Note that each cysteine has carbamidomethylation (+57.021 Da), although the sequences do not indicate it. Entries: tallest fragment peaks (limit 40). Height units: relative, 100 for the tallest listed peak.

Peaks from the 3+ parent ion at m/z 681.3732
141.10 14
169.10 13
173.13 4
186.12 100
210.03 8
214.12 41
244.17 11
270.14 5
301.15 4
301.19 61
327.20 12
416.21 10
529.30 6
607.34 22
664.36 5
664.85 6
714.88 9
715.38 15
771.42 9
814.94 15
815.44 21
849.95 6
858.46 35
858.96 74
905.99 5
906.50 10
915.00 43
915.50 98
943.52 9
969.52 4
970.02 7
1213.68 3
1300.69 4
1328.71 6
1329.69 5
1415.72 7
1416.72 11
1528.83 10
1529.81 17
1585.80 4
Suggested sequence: NVLSSLTNNRPGFIIDGPK
Conf.: very high
Close rivals: none
Mods: none | Precursor mass error: +1.0 ppm | Cleavages seen: 12 of 18 | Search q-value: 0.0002 | Precursor neutral mass: 2041.098 Da | Residues the ladder does not order: N1-V2, N9-R10, P11-I14, P18-K19
Annotation: {"244.17": "y2", "301.19": "y3", "416.21": "y4", "529.30": "y5", "943.52": "y9", "1213.68": "y11", "607.34": "y11²⁺", "664.36": "y12²⁺", "714.88": "y13²⁺", "771.42": "y14²⁺", "814.94": "y15²⁺", "858.46": "y16²⁺", "915.00": "y17²⁺", "214.12": "b2", "327.20": "b3", "849.95": "y16-NH3²⁺", "905.99": "y17-H2O²⁺", "906.50": "y17-NH3²⁺", "186.12": "a2", "664.85": "y12²⁺ isotope", "715.38": "y13²⁺ isotope", "815.44": "y15²⁺ isotope"}

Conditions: The study covers Leishmania tarentolae and Trypanosoma cruzi cruzi. The protease here was trypsin. MS used: Q Exactive.